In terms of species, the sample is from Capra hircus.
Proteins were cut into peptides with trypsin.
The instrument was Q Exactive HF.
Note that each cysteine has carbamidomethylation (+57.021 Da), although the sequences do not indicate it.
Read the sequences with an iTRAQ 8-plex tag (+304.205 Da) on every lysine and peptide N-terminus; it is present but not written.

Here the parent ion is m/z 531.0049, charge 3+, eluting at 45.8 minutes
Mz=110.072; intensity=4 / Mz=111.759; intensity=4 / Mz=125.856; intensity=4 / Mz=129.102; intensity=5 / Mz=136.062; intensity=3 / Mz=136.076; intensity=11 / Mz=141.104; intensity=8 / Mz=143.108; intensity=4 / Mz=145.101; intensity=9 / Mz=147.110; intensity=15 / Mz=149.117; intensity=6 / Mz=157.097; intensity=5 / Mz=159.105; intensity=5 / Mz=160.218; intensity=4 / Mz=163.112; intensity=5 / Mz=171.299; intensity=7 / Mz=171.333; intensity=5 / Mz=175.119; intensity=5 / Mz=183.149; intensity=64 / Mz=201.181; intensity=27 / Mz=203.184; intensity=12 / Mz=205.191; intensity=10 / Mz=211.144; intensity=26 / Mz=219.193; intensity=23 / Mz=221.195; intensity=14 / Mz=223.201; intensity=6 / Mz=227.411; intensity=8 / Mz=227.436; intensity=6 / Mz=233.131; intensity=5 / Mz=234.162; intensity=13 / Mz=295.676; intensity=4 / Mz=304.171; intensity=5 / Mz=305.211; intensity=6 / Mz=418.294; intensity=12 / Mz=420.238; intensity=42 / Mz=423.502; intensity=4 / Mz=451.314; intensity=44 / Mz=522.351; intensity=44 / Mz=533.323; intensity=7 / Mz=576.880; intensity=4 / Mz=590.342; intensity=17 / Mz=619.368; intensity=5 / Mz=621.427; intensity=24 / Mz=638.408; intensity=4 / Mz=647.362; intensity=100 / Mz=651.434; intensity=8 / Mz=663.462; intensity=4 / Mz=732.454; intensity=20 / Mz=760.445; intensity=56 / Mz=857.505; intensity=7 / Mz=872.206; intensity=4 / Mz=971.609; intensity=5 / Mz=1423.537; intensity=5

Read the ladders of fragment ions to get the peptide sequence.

Neutral precursor mass: 1589.993 Da, from m/z 531.0049 at charge 3+.

Here is the y series, read from the C-terminus and starting from water plus a proton (19.018):
y1 451.314: +432.296 = K(+304.21)
y2 522.351: +71.037 = A
y3 621.427: +99.076 = V
MH+ - last y ion: 969.57 = an unread stretch

The b ladder begins at 1.007 (a proton) and is read from the N-terminus:
b1 420.238: +419.231 = D with the terminal +304.21
b2 533.323: +113.085 = L/I
b3 590.342: +57.019 = G
b4 647.362: +57.020 = G
b5 760.445: +113.083 = L/I
b6 857.505: +97.060 = P

The complement of y 621.427 lies 113.08 from b 857.505: L/I

DLGGLPIVAK is the matched peptide, and its calculated mass is 1589.997 Da. Caveat: nothing in these steps tells L from I.

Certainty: 99%
Interpreted peaks:
int(LP-CO)	183.15
int(LP)	211.14
cleaved tag	305.21
b1	420.24
y1	451.31
y2	522.35
b2	533.32
b3	590.34
a4	619.37
y3	621.43
b4	647.36
a5	732.45
b5	760.45
b6	857.51